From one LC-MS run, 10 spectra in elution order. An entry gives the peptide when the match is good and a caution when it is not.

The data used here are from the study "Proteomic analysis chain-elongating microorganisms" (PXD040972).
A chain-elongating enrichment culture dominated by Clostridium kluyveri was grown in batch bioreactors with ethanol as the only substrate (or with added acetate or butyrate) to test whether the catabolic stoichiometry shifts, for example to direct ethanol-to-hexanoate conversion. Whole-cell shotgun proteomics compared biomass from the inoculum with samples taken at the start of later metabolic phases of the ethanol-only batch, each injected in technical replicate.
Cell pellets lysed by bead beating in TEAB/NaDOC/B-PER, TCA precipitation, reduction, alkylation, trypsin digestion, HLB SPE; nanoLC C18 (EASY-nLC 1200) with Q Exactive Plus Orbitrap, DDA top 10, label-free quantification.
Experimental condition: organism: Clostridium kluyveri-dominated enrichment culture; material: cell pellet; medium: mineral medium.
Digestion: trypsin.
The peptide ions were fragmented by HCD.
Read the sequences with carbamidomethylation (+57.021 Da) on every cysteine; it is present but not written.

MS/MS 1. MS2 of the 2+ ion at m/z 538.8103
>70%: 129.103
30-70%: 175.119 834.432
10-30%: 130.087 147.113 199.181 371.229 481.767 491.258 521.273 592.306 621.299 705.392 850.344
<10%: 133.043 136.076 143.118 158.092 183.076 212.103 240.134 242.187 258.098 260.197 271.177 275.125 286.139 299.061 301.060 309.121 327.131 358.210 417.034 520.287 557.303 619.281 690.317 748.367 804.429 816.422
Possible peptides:
* IKELTGATSR isolated at M+1 (confidence 99%)
Assigned peaks: 834.432 [y(8)], 175.119 [y(1)], 705.392 [y(7)], 592.306 [y(6)], 491.258 [y(5)], 371.229 [b(3)], 481.767 [y(9)^2+], 158.092 [y(1)-17], 242.187 [b(2)], 816.422 [y(8)-18]

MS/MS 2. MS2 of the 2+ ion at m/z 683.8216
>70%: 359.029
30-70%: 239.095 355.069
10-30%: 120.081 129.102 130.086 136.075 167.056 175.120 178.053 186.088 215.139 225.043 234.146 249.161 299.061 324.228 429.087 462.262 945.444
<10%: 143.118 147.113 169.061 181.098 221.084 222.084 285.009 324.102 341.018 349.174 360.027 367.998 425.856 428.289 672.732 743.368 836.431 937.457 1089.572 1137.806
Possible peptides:
* ANENLQSM(+15.99)IDSK isolated at M+1 (confidence 90%)
Assigned peaks: 129.102 [y(1)-18], 234.146 [y(2)], 130.086 [y(1)-17], 186.088 [b(2)], 462.262 [y(4)], 147.113 [y(1)], 937.457 [y(8)], 169.061 [b(2)-17], 349.174 [y(3)]

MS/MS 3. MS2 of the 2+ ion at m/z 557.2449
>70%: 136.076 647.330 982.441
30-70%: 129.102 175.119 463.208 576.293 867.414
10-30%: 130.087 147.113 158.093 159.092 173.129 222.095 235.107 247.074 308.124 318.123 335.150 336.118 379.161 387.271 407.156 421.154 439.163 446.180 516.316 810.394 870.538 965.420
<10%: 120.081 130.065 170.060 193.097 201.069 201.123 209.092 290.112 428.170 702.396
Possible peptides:
* MN(+0.98)GYAIQCR (confidence 99%)
Assigned peaks: 647.330 [y(5)], 136.076 [Y immonium], 982.441 [y(8)], 576.293 [y(4)], 867.414 [y(7)], 175.119 [y(1)], 463.208 [y(3)], 810.394 [y(6)], 336.118 [N(+0.98)GY internal], 335.150 [y(2)], 318.123 [y(2)-17], 407.156 [N(+0.98)GYA internal], 965.420 [y(8)-17], 446.180 [y(3)-17], 158.093 [y(1)-17], 247.074 [b(2)], 235.107 [YA internal]

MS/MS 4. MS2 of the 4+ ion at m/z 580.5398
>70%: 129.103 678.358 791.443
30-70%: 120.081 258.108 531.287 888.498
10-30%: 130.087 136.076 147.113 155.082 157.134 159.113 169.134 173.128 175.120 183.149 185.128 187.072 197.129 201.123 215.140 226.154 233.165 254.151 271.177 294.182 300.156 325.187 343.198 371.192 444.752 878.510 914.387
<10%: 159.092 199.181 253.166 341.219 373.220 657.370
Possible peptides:
* LKATLHDGSFHPVDSSEMAFK isolated at M+2 (confidence 60%)
Assigned peaks: 129.103 [y(1)-18], 120.081 [F immonium], 147.113 [y(1)], 130.087 [y(1)-17], 914.387 [y(8)], 294.182 [y(2)]

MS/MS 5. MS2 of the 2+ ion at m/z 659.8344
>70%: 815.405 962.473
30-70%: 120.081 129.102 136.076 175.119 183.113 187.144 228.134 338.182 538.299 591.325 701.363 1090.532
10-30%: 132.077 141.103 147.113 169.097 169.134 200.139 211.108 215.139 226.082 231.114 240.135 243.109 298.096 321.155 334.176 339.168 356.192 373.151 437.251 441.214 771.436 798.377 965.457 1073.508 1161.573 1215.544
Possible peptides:
* LNQFNYTVYR isolated at M+1 (confidence 99%)
Assigned peaks: 962.473 [y(7)], 815.405 [y(6)], 228.134 [b(2)], 538.299 [y(4)], 701.363 [y(5)], 175.119 [y(1)], 1090.532 [y(8)], 338.182 [y(2)], 136.076 [Y immonium], 120.081 [F immonium], 211.108 [b(2)-17], 243.109 [NQ internal], 437.251 [y(3)], 1073.508 [y(8)-17], 321.155 [y(2)-17], 356.192 [b(3)], 339.168 [b(3)-17], 798.377 [y(6)-17], 200.139 [a(2)]

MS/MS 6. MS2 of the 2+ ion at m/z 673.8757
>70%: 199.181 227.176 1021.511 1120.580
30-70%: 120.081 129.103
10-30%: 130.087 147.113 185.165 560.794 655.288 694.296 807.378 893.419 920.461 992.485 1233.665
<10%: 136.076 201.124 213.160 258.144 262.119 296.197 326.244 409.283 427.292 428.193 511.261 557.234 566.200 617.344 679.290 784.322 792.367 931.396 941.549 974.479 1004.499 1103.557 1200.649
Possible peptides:
* ILVTLLHEMQK and a sodium ion in place of a proton (+21.982 Da), position not fixed by the fragments (confidence 90%)
Assigned peaks: 199.181 [a(2)], 227.176 [b(2)], 1120.580 [y(9)], 1021.511 [y(8)], 129.103 [y(1)-18], 807.378 [y(6)], 920.461 [y(7)], 147.113 [y(1)], 1233.665 [y(10)], 694.296 [y(5)], 130.087 [y(1)-17], 560.794 [y(9)^2+], 185.165 [LV-28 internal], 941.549 [b(8)], 409.283 [b(4)-18], 201.124 [VT internal], 258.144 [y(2)-17], 326.244 [b(3)], 427.292 [b(4)], 213.160 [LV internal], 1200.649 [b(10)], 511.261 [y(8)^2+], 1103.557 [y(9)-17], 557.234 [y(4)]

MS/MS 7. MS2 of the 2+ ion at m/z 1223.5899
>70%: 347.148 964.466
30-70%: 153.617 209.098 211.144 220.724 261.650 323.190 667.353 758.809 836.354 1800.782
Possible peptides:
* LPVSTFVGMEDGTFPQGTAAYEK isolated at M+1 (confidence 60%)
Assigned peaks: 964.466 [y(9)], 1800.782 [y(17)], 211.144 [b(2)]

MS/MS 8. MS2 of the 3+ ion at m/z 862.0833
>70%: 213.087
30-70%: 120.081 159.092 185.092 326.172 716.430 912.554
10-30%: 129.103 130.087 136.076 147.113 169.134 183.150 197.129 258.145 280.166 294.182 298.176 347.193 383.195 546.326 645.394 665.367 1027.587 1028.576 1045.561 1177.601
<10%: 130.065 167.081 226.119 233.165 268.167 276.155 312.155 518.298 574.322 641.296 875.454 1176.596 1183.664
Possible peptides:
* TGVFIFSDGDSNCGVDPVAVAQSLK isolated at M+1 (confidence 80%)
* TGVFIFSDGDSN(+0.98)CGVDPVAVAQSLK (confidence 10%)
A deamidated peptide is hard to tell from a heavier isotope of the unmodified one.
Assigned peaks, assuming the first: 912.554 [y(9)], 120.081 [F immonium], 716.430 [y(7)], 258.145 [b(3)], 129.103 [y(1)-18], 1027.587 [y(10)], 147.113 [y(1)], 546.326 [y(5)], 130.087 [y(1)-17], 645.394 [y(6)], 665.367 [b(6)], 383.195 [DPVA internal], 518.298 [b(5)], 268.167 [PVA internal], 312.155 [VDP internal], 1183.664 [y(12)]

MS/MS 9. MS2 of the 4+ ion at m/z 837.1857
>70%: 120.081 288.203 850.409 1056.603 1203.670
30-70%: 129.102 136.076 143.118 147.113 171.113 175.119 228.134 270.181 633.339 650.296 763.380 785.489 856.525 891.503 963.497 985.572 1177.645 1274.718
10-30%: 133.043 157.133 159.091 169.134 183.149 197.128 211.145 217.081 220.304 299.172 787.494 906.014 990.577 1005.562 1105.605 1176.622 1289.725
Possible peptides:
* KLENLEKPVIAAIN(+0.98)GFALGGGCELSLSCDIR (confidence 50%)
* KLEN(+0.98)LEKPVIAAINGFALGGGCELSLSCDIR (confidence 5%)
Assigned peaks, assuming the first: 288.203 [y(2)], 120.081 [F immonium], 850.409 [y(7)], 650.296 [y(5)], 963.497 [y(8)], 228.134 [LGG internal], 175.119 [y(1)], 763.380 [y(6)], 133.043 [C(cam) immonium], 299.172 [ALGG internal], 990.577 [b(19)^2+]

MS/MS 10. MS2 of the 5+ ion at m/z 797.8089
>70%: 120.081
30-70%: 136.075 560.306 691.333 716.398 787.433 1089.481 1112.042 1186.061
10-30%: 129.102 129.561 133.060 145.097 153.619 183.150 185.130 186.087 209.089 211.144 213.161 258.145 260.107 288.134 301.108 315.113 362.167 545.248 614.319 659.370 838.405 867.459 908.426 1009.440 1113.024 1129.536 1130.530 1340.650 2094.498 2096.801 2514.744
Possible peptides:
* KHYETTAEEILEDLQHVDAFVAGVGTAGTLAGVGENLK isolated at M+2 (confidence 60%)
Assigned peaks: 120.081 [F immonium], 787.433 [y(8)], 716.398 [y(7)], 560.306 [y(5)], 1112.042 [b(19)^2+], 136.075 [Y immonium], 1089.481 [b(9)], 129.102 [y(1)-18], 545.248 [b(9)^2+], 185.130 [LA internal], 258.145 [VGT internal], 659.370 [y(6)]